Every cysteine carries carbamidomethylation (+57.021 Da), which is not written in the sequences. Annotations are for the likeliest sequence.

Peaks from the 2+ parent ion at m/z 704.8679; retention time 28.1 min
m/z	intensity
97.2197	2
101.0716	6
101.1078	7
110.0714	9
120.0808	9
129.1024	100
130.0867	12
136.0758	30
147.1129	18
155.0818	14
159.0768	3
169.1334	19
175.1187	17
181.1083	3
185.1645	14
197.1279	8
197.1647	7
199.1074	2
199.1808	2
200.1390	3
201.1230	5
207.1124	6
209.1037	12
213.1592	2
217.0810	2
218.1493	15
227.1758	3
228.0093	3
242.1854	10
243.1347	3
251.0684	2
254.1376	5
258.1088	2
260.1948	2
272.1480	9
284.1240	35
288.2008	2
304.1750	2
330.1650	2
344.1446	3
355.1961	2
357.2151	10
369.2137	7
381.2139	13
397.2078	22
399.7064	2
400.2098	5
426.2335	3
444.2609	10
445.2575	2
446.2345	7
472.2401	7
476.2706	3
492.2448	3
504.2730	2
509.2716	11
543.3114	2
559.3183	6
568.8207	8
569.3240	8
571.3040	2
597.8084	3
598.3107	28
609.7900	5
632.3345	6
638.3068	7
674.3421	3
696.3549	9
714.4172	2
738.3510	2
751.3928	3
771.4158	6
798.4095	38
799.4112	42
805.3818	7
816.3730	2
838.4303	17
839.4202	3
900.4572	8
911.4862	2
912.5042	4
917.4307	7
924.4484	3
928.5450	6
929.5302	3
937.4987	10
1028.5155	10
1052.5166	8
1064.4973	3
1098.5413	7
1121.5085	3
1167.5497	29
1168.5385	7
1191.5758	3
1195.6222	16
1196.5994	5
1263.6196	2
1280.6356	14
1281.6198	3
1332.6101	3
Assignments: 147.1129 is y1 +K; 218.1493 is y2 +A; 381.2139 is y3 +Y; 509.2716 is y4 +Q; 638.3068 is y5 +E; 751.3928 is y6 +L; 838.4303 is y7 +S; 937.4987 is y8 +V; 1052.5166 is y9 +D; 1167.5497 is y10 +D; 1280.6356 is y11 +L; 242.1854 is b2 +KL; 357.2151 is b3 +D; 472.2401 is b4 +D; 571.3040 is b5 +V; 771.4158 is b7 +SL; 900.4572 is b8 +E; 1028.5155 is b9 +Q; 1191.5758 is b10 +Y; 129.1024 is y1-H2O; 130.0867 is y1-NH3; 200.1390 is y2-H2O; 201.1230 is y2-NH3; 492.2448 is y4-NH3; 1263.6196 is y11-NH3; 101.1078 is a1; 543.3114 is a5; 696.3549 is precursor-NH3++; 330.1650 is internal SLE; 344.1446 is internal LDD; 101.0716 is imm Q; 136.0758 is imm Y
Call: KLDDVSLEQYAK
Probability correct: 99%
Not ruled out: nothing close
Mods: none
Elemental formula: C62H101N15O22
Calculated monoisotopic mass: 1407.7246 Da
Error: -2.3 ppm
Intensity explained: 44%
Bonds covered: 11 of 11
Organism: Myxococcus xanthus
Order taken from the database: none

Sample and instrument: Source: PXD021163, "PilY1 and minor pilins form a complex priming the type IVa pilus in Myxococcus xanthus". Species of origin: Myxococcus xanthus DK 1622. Recorded for this sample: strain: DK1622 derivative. Proteins were digested with trypsin. Measurements were performed with Q Exactive as the instrument.